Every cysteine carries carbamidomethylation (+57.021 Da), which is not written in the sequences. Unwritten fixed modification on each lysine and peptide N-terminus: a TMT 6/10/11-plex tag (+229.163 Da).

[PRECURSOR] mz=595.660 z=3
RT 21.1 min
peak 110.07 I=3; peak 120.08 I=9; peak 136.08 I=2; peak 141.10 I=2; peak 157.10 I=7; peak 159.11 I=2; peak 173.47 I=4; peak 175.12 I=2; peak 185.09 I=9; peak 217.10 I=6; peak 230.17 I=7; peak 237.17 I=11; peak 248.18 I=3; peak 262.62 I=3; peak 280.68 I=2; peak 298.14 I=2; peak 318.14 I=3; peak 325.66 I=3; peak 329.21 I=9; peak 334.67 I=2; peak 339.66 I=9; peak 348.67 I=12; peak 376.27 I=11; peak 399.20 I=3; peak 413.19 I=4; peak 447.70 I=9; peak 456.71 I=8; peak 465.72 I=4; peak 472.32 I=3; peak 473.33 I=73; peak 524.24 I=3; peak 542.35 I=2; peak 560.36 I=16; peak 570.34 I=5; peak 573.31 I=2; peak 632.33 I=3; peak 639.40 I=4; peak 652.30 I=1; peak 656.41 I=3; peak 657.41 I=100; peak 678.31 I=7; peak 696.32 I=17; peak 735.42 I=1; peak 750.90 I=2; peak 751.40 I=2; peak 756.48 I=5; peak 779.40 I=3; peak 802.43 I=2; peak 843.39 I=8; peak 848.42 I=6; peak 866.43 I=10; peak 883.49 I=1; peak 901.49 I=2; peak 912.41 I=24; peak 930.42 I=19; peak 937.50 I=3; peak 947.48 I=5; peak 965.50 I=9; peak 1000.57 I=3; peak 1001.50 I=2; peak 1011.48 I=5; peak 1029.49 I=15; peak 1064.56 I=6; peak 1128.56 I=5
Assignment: M(+15.99)M(+15.99)ATFSVVPSPK (confidence 0.99)
Mods: oxidation on M1 and oxidation on M2; Formula: C74[13C]8H135N15[15N]2O22S2; Theoretical neutral mass: 1783.9618 Da; Explained intensity: 76%; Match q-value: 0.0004; Protein: Tubulin beta chain (CTHT_0041050, G0SA54); Position in protein: 163-174; Organism: Chaetomium thermophilum; Residues whose order the peaks leave open: M1-M2, A3-T4
Identified fragments:
Imm-F	120.08
internal PS-CO	157.10
internal PS	185.09
cleaved tag	230.17
y2^2	237.17
y3^2	280.68
y4^2	329.21
y1	376.27
y2	473.33
b2	524.24
y3-H2O	542.35
y3	560.36
b4-CH4SO	632.33
y4-H2O	639.40
y4	657.41
b4-H2O	678.31
b4	696.32
y5	756.48
b5-CH4SO	779.40
b5	843.39
b6-CH4SO	866.43
b6-H2O	912.41
b6	930.42
b7-CH4SO	965.50
a7	1001.50
b7-H2O	1011.48
b7	1029.49
b8-CH4SO	1064.56
b8	1128.56

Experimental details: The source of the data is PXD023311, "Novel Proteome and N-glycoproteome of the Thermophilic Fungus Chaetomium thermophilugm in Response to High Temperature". The sample was prepared from Thermochaetoides thermophila. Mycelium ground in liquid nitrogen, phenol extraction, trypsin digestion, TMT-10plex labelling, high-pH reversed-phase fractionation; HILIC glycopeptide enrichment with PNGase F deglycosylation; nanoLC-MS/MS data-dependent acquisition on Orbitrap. Sample details: strain: CGMCC 3.17990; material: mycelium; medium: CCM medium; time: 3 days growth; temperature: 30, 50 and 55 °C mixed in one TMT set; fraction: 2. Peptides were generated by digestion with trypsin. Setup: Q Exactive Plus, HCD.